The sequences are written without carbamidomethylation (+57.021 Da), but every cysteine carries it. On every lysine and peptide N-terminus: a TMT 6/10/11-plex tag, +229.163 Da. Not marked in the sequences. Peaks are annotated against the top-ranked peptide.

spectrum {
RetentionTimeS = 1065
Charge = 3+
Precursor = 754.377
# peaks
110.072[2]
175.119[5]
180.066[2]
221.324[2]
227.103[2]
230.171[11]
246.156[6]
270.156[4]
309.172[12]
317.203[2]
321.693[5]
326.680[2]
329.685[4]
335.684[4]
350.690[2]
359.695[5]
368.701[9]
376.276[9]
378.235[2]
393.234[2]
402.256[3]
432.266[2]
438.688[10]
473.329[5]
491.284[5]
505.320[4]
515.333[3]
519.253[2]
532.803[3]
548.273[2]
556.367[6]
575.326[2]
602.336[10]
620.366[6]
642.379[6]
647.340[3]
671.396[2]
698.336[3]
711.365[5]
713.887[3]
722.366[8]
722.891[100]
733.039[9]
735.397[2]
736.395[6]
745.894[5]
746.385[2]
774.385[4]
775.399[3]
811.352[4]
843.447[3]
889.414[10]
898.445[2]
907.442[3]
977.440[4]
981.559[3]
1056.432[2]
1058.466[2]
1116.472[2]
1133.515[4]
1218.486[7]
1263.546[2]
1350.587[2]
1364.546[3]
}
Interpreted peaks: 376.28 y1 +K | 505.32 y2 +E | 642.38 y3 +H | 321.69 y3^2+ | 378.24 y4^2+ +I | 981.56 y6 +PE | 491.28 y6^2+ | 548.27 b3 +GTC | 647.34 b4 +V | 775.40 b5 +Q | 1133.52 b8 +QDD | 733.04 precursor-CH4SO^3+ | 110.07 immonium H | 230.17 intact tag
Candidate sequences:
#1 GTCVQQDDM(ox)PEIHEK (0.80)
Observed mass: 2260.109 Da

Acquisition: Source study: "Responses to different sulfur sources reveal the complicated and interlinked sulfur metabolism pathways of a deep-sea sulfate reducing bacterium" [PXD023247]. The sample derives from Oceanidesulfovibrio marinus. Recorded for this sample: run type: fraction series; strain: CS1; material: cells. Protease used: trypsin. Instrument used: Q Exactive Plus. Fragmentation used: HCD.